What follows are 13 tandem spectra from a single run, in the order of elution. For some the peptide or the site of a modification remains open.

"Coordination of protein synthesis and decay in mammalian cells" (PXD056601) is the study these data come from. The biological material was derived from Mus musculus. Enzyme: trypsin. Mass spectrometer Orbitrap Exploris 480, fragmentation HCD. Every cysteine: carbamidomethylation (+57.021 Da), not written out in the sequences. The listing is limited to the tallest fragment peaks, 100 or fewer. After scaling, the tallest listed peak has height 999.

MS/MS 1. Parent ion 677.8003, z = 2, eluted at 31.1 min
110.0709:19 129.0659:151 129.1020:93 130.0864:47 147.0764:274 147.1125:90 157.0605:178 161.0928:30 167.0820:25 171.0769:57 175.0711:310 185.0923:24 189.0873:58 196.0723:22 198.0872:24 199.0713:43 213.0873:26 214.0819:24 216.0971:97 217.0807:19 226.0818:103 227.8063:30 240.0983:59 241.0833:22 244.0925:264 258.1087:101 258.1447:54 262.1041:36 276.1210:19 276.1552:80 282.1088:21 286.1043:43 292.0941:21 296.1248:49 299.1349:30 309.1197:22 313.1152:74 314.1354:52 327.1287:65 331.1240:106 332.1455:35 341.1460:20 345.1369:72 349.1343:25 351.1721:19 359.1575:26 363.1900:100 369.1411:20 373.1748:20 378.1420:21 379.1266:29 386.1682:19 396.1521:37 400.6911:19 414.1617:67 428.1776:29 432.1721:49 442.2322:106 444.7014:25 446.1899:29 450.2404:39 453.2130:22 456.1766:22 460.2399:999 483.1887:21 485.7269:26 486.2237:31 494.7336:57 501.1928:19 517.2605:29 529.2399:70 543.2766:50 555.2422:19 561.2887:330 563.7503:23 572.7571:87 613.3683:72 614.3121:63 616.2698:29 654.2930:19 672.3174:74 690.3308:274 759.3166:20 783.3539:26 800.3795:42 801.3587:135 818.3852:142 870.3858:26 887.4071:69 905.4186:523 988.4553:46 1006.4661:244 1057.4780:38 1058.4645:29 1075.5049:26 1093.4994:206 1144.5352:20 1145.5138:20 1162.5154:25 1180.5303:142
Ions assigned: nothing assigned
Putative IDs: no peptide assigned
Observed mass: 1353.586 Da

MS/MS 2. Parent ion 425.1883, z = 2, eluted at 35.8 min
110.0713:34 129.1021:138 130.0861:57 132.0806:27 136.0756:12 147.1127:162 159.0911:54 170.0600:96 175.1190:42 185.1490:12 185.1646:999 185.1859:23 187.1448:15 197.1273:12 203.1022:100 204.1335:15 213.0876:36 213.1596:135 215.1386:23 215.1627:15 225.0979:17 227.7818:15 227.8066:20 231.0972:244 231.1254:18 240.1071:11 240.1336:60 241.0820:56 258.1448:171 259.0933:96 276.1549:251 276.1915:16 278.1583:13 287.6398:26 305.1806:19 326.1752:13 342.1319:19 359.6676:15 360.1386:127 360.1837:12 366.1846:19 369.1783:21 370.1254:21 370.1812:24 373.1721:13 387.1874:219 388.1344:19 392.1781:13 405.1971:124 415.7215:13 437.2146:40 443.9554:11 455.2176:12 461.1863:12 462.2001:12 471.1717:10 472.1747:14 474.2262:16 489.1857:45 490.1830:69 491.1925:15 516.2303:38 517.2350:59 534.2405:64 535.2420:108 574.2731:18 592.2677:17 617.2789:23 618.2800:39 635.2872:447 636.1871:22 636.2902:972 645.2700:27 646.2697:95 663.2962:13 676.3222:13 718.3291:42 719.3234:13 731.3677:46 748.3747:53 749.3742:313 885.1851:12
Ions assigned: 147.1127 y1+, 129.1021 y1-H2O+, 535.2420 y5+, 646.2697 y6-NH3+, 517.2350 y5-H2O+, 130.0861 y1-NH3+, 159.0911 imm. W, 305.1806 y3+, 204.1335 y2+, 663.2962 y6+
Putative IDs:
1) WQDDTGK - high
Modified residues: none; Formula: C36H52N10O14; Monoisotopic mass: 848.3664 Da; Matched intensity: 11%; Bonds covered: 5 of 6; Observed mass: 848.362 Da
Probably mixed in: VITEEEK (2+, m/z 424.22): 213.1596 b2+, 276.1549 y2+, 405.1971 y3+, 534.2405 y4+, 635.2872 y5+, 748.3747 y6+

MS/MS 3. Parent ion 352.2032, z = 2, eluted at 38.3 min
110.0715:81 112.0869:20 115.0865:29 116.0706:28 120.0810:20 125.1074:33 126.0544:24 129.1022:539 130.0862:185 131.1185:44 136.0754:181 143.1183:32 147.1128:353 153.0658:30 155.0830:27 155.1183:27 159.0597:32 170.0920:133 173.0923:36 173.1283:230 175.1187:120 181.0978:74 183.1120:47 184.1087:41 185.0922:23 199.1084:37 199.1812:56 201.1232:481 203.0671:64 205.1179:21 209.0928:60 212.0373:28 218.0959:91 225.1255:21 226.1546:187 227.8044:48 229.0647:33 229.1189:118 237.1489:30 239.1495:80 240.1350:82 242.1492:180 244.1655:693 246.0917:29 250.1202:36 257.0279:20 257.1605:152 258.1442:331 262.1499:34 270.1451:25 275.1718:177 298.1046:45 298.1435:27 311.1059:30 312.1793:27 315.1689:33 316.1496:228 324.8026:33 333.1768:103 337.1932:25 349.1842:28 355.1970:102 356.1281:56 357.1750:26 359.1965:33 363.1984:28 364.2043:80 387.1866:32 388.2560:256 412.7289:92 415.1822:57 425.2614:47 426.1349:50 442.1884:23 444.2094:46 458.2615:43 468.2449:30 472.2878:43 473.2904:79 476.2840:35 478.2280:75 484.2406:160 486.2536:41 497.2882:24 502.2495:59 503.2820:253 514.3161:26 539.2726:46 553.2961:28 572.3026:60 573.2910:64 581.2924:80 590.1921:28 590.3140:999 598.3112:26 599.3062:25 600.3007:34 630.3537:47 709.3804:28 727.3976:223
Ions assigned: 590.3140 y6+, 129.1022 y1-H2O+, 201.1232 b2+, 147.1128 y1+, 388.2560 y4+, 503.2820 y5+, 173.1283 a2+, 316.1496 b3+, 130.0862 y1-NH3+, 242.1492 int(AVA), 573.2910 y6-NH3+, 572.3026 y6-H2O+, 183.1120 b2-H2O+, 458.2615 a5+, 486.2536 b5+, 387.1866 b4+, 468.2449 b5-H2O+, 357.1750 int(DAVA)
Putative IDs:
1) LSDAVAK - very low
2) LSADVAK - very low
3) LSTSAPK - very low
4) SLDIGAK - very low
More than one peptide fits the precursor and some of the fragments.
Observed mass: 702.392 Da

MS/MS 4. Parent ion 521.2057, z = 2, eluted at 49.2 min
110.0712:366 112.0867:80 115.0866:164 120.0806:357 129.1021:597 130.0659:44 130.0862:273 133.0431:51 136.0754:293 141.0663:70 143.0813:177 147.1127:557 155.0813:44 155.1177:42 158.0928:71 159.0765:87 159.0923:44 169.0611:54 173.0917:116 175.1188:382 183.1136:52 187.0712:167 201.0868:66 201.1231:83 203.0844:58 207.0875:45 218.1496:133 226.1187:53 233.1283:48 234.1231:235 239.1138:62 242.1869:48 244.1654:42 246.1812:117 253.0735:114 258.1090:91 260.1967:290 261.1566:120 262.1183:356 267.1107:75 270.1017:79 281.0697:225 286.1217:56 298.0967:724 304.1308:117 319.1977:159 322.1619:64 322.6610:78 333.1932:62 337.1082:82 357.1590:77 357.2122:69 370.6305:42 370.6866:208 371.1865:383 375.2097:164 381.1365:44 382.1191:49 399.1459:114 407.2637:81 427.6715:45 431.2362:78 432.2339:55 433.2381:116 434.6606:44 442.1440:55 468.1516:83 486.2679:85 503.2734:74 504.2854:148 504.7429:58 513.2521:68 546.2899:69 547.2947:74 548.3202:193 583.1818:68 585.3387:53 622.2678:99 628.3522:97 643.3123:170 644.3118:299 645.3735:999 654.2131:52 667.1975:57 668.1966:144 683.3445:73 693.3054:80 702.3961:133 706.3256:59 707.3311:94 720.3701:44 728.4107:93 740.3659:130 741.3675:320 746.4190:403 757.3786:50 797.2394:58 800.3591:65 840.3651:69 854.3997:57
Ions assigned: nothing assigned
Putative IDs: unassigned
Observed mass: 1040.397 Da

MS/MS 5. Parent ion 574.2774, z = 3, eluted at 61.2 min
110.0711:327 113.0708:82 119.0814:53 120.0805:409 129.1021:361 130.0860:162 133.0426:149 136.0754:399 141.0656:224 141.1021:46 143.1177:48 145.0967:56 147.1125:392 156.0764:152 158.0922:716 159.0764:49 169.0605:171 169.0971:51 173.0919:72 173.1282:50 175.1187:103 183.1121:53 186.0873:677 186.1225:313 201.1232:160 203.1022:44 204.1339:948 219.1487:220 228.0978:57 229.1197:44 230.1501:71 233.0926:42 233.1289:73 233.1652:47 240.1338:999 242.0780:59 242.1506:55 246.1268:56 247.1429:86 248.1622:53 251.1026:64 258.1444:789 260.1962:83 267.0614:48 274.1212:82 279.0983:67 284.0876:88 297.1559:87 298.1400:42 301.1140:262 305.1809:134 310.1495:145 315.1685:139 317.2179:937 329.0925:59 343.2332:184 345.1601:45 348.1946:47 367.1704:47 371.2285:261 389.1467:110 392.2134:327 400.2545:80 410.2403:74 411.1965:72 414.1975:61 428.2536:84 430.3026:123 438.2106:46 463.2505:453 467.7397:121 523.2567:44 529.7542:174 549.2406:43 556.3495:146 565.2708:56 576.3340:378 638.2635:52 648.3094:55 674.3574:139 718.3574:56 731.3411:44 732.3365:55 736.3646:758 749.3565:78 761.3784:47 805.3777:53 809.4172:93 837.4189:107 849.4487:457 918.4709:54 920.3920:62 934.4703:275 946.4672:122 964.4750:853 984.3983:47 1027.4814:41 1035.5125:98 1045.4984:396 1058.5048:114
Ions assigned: nothing assigned
Putative IDs: none found
Observed mass: 1719.810 Da

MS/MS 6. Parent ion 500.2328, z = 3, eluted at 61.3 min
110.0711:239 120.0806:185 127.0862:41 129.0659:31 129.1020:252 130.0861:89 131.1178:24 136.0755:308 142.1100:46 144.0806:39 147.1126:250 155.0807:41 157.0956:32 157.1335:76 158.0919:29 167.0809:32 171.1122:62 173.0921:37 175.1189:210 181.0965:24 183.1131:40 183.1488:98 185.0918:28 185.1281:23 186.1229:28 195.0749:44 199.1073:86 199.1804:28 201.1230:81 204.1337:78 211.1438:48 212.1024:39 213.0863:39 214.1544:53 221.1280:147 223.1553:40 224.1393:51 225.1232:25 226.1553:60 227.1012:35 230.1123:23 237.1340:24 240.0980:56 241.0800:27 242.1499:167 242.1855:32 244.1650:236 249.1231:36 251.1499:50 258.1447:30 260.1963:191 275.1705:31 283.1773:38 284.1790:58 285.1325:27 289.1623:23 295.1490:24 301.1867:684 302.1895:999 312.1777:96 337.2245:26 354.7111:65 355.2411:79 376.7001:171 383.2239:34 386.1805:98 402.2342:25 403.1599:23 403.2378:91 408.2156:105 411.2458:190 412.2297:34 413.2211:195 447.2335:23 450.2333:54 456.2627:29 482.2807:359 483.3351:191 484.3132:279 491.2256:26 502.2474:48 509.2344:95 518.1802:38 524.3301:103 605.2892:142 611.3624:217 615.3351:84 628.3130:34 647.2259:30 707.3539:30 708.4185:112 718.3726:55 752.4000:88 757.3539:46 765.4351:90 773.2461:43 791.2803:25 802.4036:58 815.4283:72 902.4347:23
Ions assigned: nothing assigned
Putative IDs: no reliable match
Observed mass: 1497.677 Da
Several fragments fit a peptide of similar m/z: TFHIEEPK (2+, m/z 500.76): 147.1126 y1+, 244.1650 y2+, 249.1231 b2+, 386.1805 b3+, 502.2474 y4+, 615.3351 y5+, 628.3130 b5+, 757.3539 b6+

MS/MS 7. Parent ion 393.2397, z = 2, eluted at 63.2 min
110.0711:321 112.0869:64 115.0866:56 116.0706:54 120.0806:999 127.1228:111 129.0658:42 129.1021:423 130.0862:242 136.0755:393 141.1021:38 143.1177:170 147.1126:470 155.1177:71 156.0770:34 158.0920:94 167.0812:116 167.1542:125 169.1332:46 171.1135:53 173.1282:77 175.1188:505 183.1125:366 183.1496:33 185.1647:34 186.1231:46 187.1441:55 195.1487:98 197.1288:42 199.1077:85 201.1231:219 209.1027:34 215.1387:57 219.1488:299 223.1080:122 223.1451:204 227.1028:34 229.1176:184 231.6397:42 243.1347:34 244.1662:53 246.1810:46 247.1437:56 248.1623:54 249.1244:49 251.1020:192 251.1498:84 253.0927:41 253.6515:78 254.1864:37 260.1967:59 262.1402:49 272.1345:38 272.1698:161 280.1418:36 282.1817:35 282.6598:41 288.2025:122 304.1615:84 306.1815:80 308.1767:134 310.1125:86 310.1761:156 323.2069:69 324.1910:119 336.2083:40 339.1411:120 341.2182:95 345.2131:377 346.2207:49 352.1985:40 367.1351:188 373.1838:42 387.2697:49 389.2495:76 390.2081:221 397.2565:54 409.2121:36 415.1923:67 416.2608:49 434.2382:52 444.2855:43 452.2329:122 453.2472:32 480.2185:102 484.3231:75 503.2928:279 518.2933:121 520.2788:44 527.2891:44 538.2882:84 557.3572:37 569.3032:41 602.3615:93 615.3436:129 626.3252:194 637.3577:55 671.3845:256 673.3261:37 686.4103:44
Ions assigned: 147.1126 y1+, 129.1021 y1-H2O+, 345.2131 y3+, 130.0862 y1-NH3+, 201.1231 a2+, 229.1176 b2+, 324.1910 b3-H2O+, 248.1623 y2+, 686.4103 y6+, 444.2855 y4+, 557.3572 y5+
Putative IDs:
1) VELVPTK - high
Modified residues: none; Formula: C36H64N8O11; Monoisotopic mass: 784.4695 Da; Matched intensity: 19%; Bonds covered: 6 of 6; Observed mass: 784.465 Da

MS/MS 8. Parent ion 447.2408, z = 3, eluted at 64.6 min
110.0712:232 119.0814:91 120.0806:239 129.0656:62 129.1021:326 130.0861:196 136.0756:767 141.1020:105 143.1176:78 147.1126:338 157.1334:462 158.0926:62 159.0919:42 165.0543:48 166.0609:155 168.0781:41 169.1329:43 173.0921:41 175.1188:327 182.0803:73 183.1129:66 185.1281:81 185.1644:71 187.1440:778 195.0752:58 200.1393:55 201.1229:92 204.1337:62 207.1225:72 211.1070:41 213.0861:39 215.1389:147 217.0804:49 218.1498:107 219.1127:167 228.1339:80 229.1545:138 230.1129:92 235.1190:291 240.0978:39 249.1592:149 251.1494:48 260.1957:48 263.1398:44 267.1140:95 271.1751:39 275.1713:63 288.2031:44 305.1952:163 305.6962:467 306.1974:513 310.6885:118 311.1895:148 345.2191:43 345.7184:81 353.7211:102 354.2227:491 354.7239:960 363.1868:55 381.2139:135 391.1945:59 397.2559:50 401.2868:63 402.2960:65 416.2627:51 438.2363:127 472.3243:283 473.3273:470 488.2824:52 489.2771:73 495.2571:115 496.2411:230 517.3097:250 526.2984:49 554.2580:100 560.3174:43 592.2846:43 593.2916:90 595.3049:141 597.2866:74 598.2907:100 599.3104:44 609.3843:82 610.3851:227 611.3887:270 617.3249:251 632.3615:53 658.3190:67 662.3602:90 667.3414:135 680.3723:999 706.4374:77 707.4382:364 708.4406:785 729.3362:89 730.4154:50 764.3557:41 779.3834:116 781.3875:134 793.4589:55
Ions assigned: 175.1188 y1+, 110.0712 imm. H, 305.1952 y5++, 667.3414 b6-CH4SO+, 609.3843 y5+, 401.2868 y3+, 158.0926 y1-NH3+, 288.2031 y2+, 271.1751 y2-NH3+
Putative IDs:
1) QLM[Oxidation]DQVAHILR - very low
Observed mass: 1338.701 Da
Probably mixed in: TLYTQIR (2+, m/z 447.76): 215.1389 b2+, 416.2627 y3+, 517.3097 y4+, 680.3723 y5+, 793.4589 y6+

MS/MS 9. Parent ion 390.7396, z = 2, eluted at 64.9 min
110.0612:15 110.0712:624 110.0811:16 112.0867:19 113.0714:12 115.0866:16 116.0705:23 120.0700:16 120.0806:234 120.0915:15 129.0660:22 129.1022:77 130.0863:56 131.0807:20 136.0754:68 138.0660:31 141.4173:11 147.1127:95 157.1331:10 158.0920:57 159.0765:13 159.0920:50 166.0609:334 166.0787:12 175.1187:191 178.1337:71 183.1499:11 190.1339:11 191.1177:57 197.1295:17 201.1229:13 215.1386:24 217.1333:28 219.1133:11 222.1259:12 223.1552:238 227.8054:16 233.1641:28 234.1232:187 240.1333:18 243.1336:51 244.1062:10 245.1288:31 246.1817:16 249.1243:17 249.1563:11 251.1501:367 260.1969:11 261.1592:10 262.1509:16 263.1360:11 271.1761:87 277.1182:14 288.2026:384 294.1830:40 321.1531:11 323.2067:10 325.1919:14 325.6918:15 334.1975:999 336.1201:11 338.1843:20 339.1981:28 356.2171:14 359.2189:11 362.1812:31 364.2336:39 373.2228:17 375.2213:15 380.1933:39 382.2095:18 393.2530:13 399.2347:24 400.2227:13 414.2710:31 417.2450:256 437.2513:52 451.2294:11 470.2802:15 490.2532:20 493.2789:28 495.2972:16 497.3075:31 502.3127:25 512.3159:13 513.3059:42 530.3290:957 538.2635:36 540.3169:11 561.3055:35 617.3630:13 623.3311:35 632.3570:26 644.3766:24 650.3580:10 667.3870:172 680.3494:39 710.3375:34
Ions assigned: nothing assigned
Putative IDs: unassigned
Observed mass: 779.465 Da

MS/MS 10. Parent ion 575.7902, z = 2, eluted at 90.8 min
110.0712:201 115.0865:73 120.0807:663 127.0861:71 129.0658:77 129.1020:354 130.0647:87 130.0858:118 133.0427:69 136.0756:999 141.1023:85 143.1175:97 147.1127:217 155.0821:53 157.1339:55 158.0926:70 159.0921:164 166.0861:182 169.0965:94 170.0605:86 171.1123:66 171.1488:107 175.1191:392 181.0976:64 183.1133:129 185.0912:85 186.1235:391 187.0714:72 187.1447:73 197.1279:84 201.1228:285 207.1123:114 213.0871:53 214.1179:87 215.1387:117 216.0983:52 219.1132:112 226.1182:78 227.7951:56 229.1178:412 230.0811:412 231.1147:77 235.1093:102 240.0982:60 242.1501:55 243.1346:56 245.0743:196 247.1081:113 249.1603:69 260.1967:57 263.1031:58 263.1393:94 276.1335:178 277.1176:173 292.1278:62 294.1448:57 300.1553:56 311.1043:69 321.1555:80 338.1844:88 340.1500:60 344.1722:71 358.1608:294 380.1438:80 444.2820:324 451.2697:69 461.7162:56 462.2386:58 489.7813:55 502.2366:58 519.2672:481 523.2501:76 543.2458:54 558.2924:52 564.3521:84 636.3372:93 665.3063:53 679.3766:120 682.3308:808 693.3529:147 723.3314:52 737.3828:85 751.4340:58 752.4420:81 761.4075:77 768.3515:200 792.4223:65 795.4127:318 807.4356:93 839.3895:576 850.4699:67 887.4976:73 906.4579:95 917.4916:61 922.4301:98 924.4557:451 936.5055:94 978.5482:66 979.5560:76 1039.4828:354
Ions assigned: 136.0756 imm. Y, 175.1191 y1+, 245.0743 b2+, 679.3766 y5+, 807.4356 y6+, 338.1844 y2+, 564.3521 y4+, 321.1555 y2-NH3+, 158.0926 y1-NH3+, 451.2697 y3+
Putative IDs:
1) EDVQDLIYR - high
Modified residues: none; Formula: C50H79N13O18; Monoisotopic mass: 1149.5666 Da; Matched intensity: 15%; Bonds covered: 7 of 8; Observed mass: 1149.566 Da
Probably mixed in: LDELYGTWR (2+, m/z 576.79): 229.1178 b2+, 358.1608 b3+, 519.2672 y4+, 682.3308 y5+, 795.4127 y6+, 924.4557 y7+, 1039.4828 y8+

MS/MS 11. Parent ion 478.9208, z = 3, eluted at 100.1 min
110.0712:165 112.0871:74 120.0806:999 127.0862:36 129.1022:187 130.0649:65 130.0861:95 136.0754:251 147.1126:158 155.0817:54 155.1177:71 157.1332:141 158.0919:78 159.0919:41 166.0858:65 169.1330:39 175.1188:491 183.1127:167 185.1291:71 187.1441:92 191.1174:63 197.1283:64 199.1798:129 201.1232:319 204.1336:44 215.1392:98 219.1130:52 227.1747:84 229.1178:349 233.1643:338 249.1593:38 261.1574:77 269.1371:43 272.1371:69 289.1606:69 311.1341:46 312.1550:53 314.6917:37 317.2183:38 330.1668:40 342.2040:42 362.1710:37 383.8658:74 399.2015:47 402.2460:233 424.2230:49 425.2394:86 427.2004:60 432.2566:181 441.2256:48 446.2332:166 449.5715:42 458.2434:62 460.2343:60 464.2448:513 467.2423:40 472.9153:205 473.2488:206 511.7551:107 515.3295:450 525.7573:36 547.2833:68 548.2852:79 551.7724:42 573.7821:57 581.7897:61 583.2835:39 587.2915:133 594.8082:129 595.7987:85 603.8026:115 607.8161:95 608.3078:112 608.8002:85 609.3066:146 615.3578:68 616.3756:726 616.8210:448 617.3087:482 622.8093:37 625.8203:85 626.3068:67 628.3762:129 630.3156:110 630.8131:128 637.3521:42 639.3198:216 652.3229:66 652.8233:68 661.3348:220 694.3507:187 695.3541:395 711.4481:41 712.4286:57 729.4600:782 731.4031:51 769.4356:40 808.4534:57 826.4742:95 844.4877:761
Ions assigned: nothing assigned
Putative IDs: unassigned
Observed mass: 1433.741 Da
Several fragments fit a peptide of similar m/z: IDLTLLNR (2+, m/z 479.29): 175.1188 y1+, 229.1178 b2+, 289.1606 y2+, 342.2040 b3+, 402.2460 y3+, 515.3295 y4+, 616.3756 y5+, 729.4600 y6+, 844.4877 y7+

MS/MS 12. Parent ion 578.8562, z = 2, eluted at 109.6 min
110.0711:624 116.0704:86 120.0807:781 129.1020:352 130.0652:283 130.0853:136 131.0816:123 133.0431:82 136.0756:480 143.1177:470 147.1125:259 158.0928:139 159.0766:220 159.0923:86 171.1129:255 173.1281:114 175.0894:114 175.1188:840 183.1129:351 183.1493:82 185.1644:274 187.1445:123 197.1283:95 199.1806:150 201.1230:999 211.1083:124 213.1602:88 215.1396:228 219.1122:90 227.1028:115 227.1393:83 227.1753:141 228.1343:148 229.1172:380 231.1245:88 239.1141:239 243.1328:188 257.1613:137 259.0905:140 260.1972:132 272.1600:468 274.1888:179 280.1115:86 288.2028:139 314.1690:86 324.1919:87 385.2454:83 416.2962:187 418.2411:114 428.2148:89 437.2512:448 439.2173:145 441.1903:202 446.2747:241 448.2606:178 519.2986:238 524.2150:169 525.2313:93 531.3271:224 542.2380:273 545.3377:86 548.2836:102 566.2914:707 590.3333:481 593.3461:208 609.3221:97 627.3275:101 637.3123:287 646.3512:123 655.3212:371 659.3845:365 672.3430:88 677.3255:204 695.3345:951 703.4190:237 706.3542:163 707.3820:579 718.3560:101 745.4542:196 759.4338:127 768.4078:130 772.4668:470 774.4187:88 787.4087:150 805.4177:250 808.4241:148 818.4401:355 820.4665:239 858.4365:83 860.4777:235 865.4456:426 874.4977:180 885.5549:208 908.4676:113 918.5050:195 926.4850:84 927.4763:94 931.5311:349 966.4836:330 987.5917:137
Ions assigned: nothing assigned
Putative IDs: unidentified
Observed mass: 1155.698 Da
Several fragments fit a peptide of similar m/z: MATHTLITGLEEYVR (3+, m/z 578.63): 175.1188 y1+, 274.1888 y2+, 437.2512 y3+, 441.1903 b4+, 542.2380 b5+, 566.2914 y4+, 655.3212 b6+, 695.3345 y5+, 768.4078 b7+, 808.4241 y6+, 865.4456 y7+, 966.4836 y8+

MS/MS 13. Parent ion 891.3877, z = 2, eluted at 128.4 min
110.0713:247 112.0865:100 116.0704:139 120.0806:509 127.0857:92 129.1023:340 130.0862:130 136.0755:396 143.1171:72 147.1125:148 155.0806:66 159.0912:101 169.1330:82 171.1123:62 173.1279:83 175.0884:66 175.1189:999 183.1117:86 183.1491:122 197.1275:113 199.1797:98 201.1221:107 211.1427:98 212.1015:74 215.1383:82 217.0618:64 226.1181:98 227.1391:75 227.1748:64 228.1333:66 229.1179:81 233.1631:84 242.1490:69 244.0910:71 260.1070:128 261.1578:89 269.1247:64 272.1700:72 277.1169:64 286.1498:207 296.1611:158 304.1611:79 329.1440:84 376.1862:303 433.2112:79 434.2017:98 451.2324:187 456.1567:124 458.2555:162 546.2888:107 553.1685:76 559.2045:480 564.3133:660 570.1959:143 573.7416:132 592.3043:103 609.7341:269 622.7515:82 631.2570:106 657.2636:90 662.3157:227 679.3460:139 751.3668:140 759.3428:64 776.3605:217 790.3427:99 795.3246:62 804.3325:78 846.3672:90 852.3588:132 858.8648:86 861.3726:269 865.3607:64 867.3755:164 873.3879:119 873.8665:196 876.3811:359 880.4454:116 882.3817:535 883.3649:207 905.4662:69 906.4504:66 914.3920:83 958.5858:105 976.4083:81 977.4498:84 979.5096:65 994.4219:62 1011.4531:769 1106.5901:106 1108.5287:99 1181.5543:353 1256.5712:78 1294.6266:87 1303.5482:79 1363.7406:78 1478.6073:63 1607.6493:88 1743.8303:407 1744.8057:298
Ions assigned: nothing assigned
Putative IDs: no peptide assigned
Observed mass: 1780.761 Da